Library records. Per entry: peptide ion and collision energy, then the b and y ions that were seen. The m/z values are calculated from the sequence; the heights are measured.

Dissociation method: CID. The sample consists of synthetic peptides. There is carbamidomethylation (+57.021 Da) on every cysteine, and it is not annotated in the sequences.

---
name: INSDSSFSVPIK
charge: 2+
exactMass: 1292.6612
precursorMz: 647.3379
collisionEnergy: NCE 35
masses: [357.250,1066.542,937.426,864.483,690.419,543.350,456.318,228.134,777.451,979.509,1180.584,590.796,430.193,533.774,838.358,1147.563,751.326,315.166,517.225,604.257,260.197,490.258,1034.479,432.745,389.229]
heights: [100.0,84.8,35.0,26.0,20.7,18.6,18.2,17.5,17.2,16.9,9.3,8.3,7.4,6.1,5.2,5.1,4.9,3.8,3.7,3.2,2.3,0.7,0.5,0.3,0.3]
ion: ["y3","y10","b9","y8","y6","y5","y4","b2","y7","y9","y11","y11^2+","b4","y10^2+","b8","b11","b7","b3","b5","b6","y2","y9^2+","b10","y8^2+","y7^2+"]

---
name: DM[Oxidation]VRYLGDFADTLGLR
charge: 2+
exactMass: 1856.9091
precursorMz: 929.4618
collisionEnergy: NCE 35
masses: [871.948,892.489,794.387,559.356,1299.567,966.435,798.431,785.864,1064.537,745.420,650.287,851.408,1184.541,757.353,1340.684,700.811,1683.805,458.309,842.406,1177.621,674.383,557.255,681.302,1113.503,518.239,504.261,589.314,1513.699,288.203,1400.615,345.224,1595.854,1570.721,1007.516,1742.889,362.138,1496.786]
heights: [100.0,92.5,63.3,50.3,47.0,39.4,26.3,20.8,10.7,10.4,9.2,9.2,9.1,8.6,8.4,8.2,7.1,6.9,6.9,5.5,5.5,5.3,5.2,3.8,3.3,2.9,2.6,2.5,2.4,2.3,2.0,1.7,1.2,0.9,0.7,0.6,0.3]
ion: ["y15^2+","y8","b6","y5","b11","b8","y14^2+","b14^2+","y10","y7","b11^2+","b7","b10","b13^2+","y12","b12^2+","b15","y4","b15^2+","y11","y6","b9^2+","b5","b9","b4","y9^2+","y11^2+","b13","y2","b12","y3","y14","b14","y9","y15","b3","y13"]

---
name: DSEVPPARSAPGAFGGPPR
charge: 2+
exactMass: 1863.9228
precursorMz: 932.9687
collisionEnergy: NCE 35
masses: [875.455,767.418,717.884,855.447,1013.516,1010.490,758.394,1496.713,852.421,926.484,831.939,1382.670,1235.601,585.312,630.336,669.357,332.109,701.373,483.267,369.224,1439.691,426.246,691.839,507.262,618.304,431.177,1434.760,1164.564,428.227,625.283,470.230,939.453,528.230,554.275,1593.766,797.386,720.349,1690.818,1337.707,1107.543,1240.655,1662.871,272.172,1533.828,1169.617]
heights: [100.0,30.2,14.7,4.9,4.1,2.2,2.2,2.0,1.7,1.3,1.3,1.2,1.2,1.0,1.0,0.9,0.9,0.9,0.8,0.7,0.7,0.6,0.6,0.5,0.5,0.5,0.4,0.4,0.3,0.3,0.3,0.3,0.3,0.2,0.2,0.2,0.2,0.1,0.1,0.1,0.1,0.1,0.1,0.1,0.1]
ion: ["y18^2+","y16^2+","y15^2+","y9","y11","b10","y8","b16","b8","y10","y17^2+","b14","b13","y12^2+","y6","y14^2+","b3","y7","y5","y3","b15","y4","b14^2+","y11^2+","b13^2+","b4","y15","b12","y9^2+","b6","b9^2+","b9","b5","b11^2+","b17","b17^2+","b15^2+","b18","y14","b11","y13","y17","y2","y16","y12"]

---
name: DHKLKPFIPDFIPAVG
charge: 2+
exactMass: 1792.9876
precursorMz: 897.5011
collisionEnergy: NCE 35
masses: [859.985,1451.805,839.988,979.572,726.406,343.198,810.451,815.430,1172.635,494.272,622.367,1191.652,771.458,866.488,669.864,1338.720,774.932,1300.730,718.377,381.188,1076.625,456.282,1413.814,603.350,928.514,1541.909,253.093,719.420,596.330,1075.582,707.411,538.816,490.290]
heights: [100.0,47.8,41.4,30.1,26.6,23.9,23.2,22.8,10.8,7.5,6.2,5.8,4.3,3.8,3.5,3.0,2.7,2.5,2.5,2.3,1.9,1.9,1.8,1.8,1.7,1.2,1.1,1.1,1.0,0.9,0.8,0.7,0.4]
ion: ["b15^2+","b12","y15^2+","b8","b12^2+","y4","b14^2+","y8","y11","b4","b5","b10","y14^2+","b7","b11^2+","b11","b13^2+","y12","y7","b3","b9","y5","y13","y6","y9","y14","b2","b6","b10^2+","y10","y13^2+","b9^2+","b8^2+"]

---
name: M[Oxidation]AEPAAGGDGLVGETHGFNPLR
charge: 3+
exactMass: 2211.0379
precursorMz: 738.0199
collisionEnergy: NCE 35
masses: [932.969,348.122,813.405,997.490,848.924,219.080,587.249,1033.009,884.442,703.389,701.292,564.283,784.894,516.212,698.870,1127.559,613.817,840.448,756.384,941.495,385.256,914.402,499.299,670.359,1396.733,646.367,644.271,986.425,816.319,471.251,1019.470,535.773,857.380,1226.628,420.727,445.175,1271.557,1142.515,962.928,1085.493,288.203,352.198,755.336,873.341,1070.538,1372.605,783.846,250.153]
heights: [100.0,9.5,9.2,7.3,4.8,2.0,1.8,1.4,1.2,1.2,1.1,0.9,0.8,0.8,0.7,0.5,0.4,0.4,0.4,0.4,0.4,0.4,0.4,0.3,0.3,0.3,0.3,0.3,0.3,0.2,0.2,0.2,0.2,0.2,0.1,0.1,0.1,0.1,0.1,0.1,0.1,0.1,0.1,0.1,0.1,0.1,0.1,0.1]
ion: ["y19^2+","b3","y16^2+","y20^2+","y17^2+","b2","b6","y21^2+","y18^2+","y6","b8","y10^2+","y15^2+","b5","y13^2+","y10","y11^2+","y7","y14^2+","y8","y3","b19^2+","y4","y12^2+","y13","y5","b7","b11","b9","y8^2+","b21^2+","y9^2+","b18^2+","y11","y7^2+","b4","b14","b13","b20^2+","b12","y2","y6^2+","b16^2+","b10","y9","b15","b17^2+","y4^2+"]

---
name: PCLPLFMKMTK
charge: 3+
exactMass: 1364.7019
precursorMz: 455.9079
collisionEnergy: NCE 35
masses: [634.832,581.312,554.817,638.336,371.175,498.274,785.405,507.296,468.228,728.380,258.091,393.206,449.748,379.201,995.542,319.672,610.305,859.420,559.782,147.113,248.160,898.489,987.515,494.261,254.152,190.104,1118.556,1108.626]
heights: [100.0,93.9,79.2,73.8,45.0,43.4,41.7,39.8,39.1,38.1,37.0,36.5,31.8,29.7,23.1,21.4,18.8,13.8,6.2,6.0,5.0,4.7,2.3,2.2,2.1,0.4,0.1,0.1]
ion: ["y10^2+","b5","y9^2+","y5","b3","y8^2+","y6","y4","b4","b6","b2","y6^2+","y7^2+","y3","y8","y5^2+","b10^2+","b7","b9^2+","y1","y2","y7","b8","b8^2+","y4^2+","y3^2+","b9","y9"]

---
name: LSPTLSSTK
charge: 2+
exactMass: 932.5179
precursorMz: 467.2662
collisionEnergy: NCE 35
masses: [367.208,733.409,201.123,410.724,422.225,820.441,636.356,535.309,512.308,335.193,599.340,399.224,787.420,686.372,248.160,147.113,298.176,268.158]
heights: [100.0,29.8,8.1,1.4,1.3,0.9,0.8,0.8,0.6,0.4,0.4,0.3,0.1,0.1,0.1,0.1,0.1,0.1]
ion: ["y7^2+","y7","b2","y8^2+","y4","y8","y6","y5","b5","y3","b6","b4","b8","b7","y2","y1","b3","y5^2+"]

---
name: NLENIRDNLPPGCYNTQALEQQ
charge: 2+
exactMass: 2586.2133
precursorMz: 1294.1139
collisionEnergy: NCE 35
masses: [1082.559,1505.669,1276.664,1179.612,1092.529,969.475,1408.616,1180.550,1656.780,1618.753,855.432,1493.717,1871.870,1157.050,1094.511,1116.029,1254.542,740.405,1770.823,1333.686,817.405,931.448,517.262,716.357,1059.008,584.304,588.299,1002.466,1035.987,1732.796,1311.563,1000.468,1237.092,885.915,471.220,936.439,404.178,747.362,667.347,638.836]
heights: [100.0,87.0,11.6,4.9,4.9,4.7,4.5,3.9,3.7,3.0,2.8,2.3,2.2,1.8,1.8,1.8,1.8,1.7,1.6,1.6,1.4,1.3,1.2,1.2,1.1,1.1,1.1,1.0,0.9,0.9,0.7,0.5,0.5,0.4,0.4,0.4,0.3,0.3,0.2,0.2]
ion: ["b9","y13","b11","b10","b19^2+","b8","y12","y20^2+","b14","y14","b7","b13","b16","b20^2+","y9","y19^2+","y10","b6","b15","b12","y7","y8","y4","y6","y18^2+","b5","y5","y17^2+","b18^2+","y15","y11","b17^2+","y21^2+","b15^2+","b4","b16^2+","y3","b13^2+","b12^2+","b11^2+"]

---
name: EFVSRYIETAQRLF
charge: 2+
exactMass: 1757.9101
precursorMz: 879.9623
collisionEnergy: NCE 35
masses: [815.441,735.415,1024.510,797.423,740.881,864.457,1140.605,1196.595,619.320,977.541,895.467,634.367,782.383,1324.653,563.282,563.330,1125.557,598.801,277.118,662.830,512.759,376.187,692.373,489.274,435.271,448.237,279.170,1383.738,1296.706,463.219,1482.806,1480.754,1593.838]
heights: [100.0,89.0,70.1,68.1,62.6,40.7,38.0,32.0,26.0,25.4,21.5,20.5,17.8,15.5,15.3,15.3,11.5,9.6,7.4,7.4,6.9,6.8,6.3,3.9,3.8,3.7,2.0,2.0,1.5,1.3,1.0,0.8,0.4]
ion: ["y13^2+","y6","b8","b13^2+","b12^2+","y7","y9","b10","b5","y8","b7","y5","b6","b11","b9^2+","y4","b9","b10^2+","b2","b11^2+","b8^2+","b3","y11^2+","y8^2+","y3","b7^2+","y2","y11","y10","b4","y12","b12","b13"]

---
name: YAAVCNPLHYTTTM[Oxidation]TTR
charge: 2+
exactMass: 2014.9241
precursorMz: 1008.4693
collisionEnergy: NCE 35
masses: [990.456,1337.652,926.938,1127.515,1026.483,1189.546,827.393,891.419,855.901,806.366,1611.725,1451.695,726.345,726.351,1290.594,565.244,1240.599,1492.689,889.424,679.287,1391.641,306.145,377.214,625.297,524.250,1841.820,564.261,405.213,1639.724,669.330,1710.794,776.340,696.324,645.800,1781.831,595.277,820.366,1740.772,495.732,513.745,921.413]
heights: [100.0,59.3,36.9,36.4,34.1,29.0,27.7,24.9,23.7,20.0,17.3,16.0,14.0,14.0,10.5,8.7,8.4,5.6,5.3,5.1,5.1,4.5,4.5,3.9,3.6,2.8,2.8,2.5,2.2,2.1,2.1,1.8,1.1,1.0,0.9,0.7,0.7,0.7,0.6,0.6,0.3]
ion: ["y8","y11","y16^2+","y9","b9","b10","y7","y15^2+","y14^2+","y13^2+","y13","y12","y6","y12^2+","b11","b5","y10","b13","b8","b6","b12","b3","y3","y5","y4","b16","y9^2+","b4","b14","y11^2+","y14","b7","b12^2+","b11^2+","y15","b10^2+","b14^2+","b15","y8^2+","b9^2+","b16^2+"]

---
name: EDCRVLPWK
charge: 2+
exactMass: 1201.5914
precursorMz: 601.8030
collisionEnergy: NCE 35
masses: [479.768,773.361,430.245,1056.493,537.282,543.329,333.192,660.277,435.711,870.414,642.397,561.209,958.529,387.184,245.077,798.498,1073.556,399.753,330.642,405.107,281.108,321.702,272.168]
heights: [100.0,47.8,33.1,12.3,7.7,3.2,3.0,2.8,2.3,2.2,1.9,1.4,0.8,0.6,0.4,0.3,0.2,0.2,0.1,0.1,0.1,0.1,0.1]
ion: ["y7^2+","b6","y3","b8","y8^2+","y4","y2","b5","b7^2+","b7","y5","b4","y7","b6^2+","b2","y6","y8","y6^2+","b5^2+","b3","b4^2+","y5^2+","y4^2+"]

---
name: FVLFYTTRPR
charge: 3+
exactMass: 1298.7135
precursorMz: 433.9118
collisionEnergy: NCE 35
masses: [527.296,247.144,470.754,576.830,360.228,397.219,529.320,507.297,428.273,175.119,272.172,563.308,514.782,265.164,670.360,136.589,630.368,214.640]
heights: [100.0,13.8,9.5,3.1,1.9,1.8,0.9,0.3,0.3,0.2,0.2,0.1,0.1,0.1,0.1,0.1,0.1,0.1]
ion: ["y8^2+","b2","y7^2+","y9^2+","b3","y6^2+","y4","b4","y3","y1","y2","b9^2+","b8^2+","y4^2+","b5","y2^2+","y5","y3^2+"]

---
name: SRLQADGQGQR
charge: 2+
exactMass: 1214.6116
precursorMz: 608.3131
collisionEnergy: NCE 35
masses: [545.279,671.347,972.486,731.343,1041.507,660.306,856.427,556.320,859.402,485.283,913.449,244.140,360.199,728.369,357.224,457.228,564.797,486.746,488.258,175.119,521.257,303.178,366.175,430.204,336.177,364.688,273.143,1128.587]
heights: [100.0,93.6,12.7,11.6,10.1,7.8,7.7,6.9,6.5,4.7,3.9,3.6,3.4,2.6,1.9,1.8,1.8,1.7,1.6,1.1,0.7,0.6,0.5,0.3,0.3,0.3,0.2,0.1]
ion: ["y5","b6","y9","y7","b10","y6","b8","b5","y8","b4","b9","b2","y3","b7","b3","b9^2+","y10^2+","y9^2+","y4","y1","b10^2+","y2","y7^2+","y8^2+","b6^2+","b7^2+","y5^2+","y10"]